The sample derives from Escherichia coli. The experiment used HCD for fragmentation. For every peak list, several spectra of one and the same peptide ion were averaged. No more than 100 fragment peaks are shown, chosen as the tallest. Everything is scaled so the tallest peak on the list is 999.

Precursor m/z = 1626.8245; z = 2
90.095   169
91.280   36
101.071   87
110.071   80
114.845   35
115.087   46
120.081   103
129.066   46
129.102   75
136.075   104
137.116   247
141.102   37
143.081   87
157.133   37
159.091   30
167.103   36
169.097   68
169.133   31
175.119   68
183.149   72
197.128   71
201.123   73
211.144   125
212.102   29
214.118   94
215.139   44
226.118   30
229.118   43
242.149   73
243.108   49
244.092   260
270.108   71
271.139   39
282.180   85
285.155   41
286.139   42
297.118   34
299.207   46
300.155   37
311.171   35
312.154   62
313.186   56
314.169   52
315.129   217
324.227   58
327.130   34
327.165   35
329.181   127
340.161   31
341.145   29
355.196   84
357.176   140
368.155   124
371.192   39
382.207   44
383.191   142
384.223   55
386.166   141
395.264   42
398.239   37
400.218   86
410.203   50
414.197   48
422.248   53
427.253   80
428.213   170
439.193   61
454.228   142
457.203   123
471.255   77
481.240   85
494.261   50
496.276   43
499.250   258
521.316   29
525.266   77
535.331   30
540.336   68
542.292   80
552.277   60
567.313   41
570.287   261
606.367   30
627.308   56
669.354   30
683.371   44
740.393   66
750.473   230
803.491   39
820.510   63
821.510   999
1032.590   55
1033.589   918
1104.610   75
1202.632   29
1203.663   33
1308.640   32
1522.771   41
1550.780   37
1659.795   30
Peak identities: 129.07: b2, 244.09: b3, 357.18: b4, 428.21: b5, 499.25: b6, 570.29: b7, 683.37: b8, 740.39: b9, 410.20: b5-18, 481.24: b6-18, 552.28: b7-18, 101.07: a2, 329.18: a4, 400.22: a5, 471.26: a6, 542.29: a7
Putative peptide: AGDIAAAIGLK(+57.02)DVT(+57.02)TGDTLC(+57.02)DPDAPIILER(+57.02) (50%); AGDIAAAIGLKDVT(+57.02)TGDTLC(+57.02)DPDAPIILE(+57.02)R(+57.02) (10%); AGDIAAAIGLKDVT(+57.02)TGDTLC(+57.02)DPD(+57.02)APIILER(+57.02) (10%); AGDIAAAIGLKDVT(+57.02)TGDTLC(+57.02)D(+57.02)PDAPIILER(+57.02) (10%); another sequence or form (20%)
The peaks do not settle the modification site.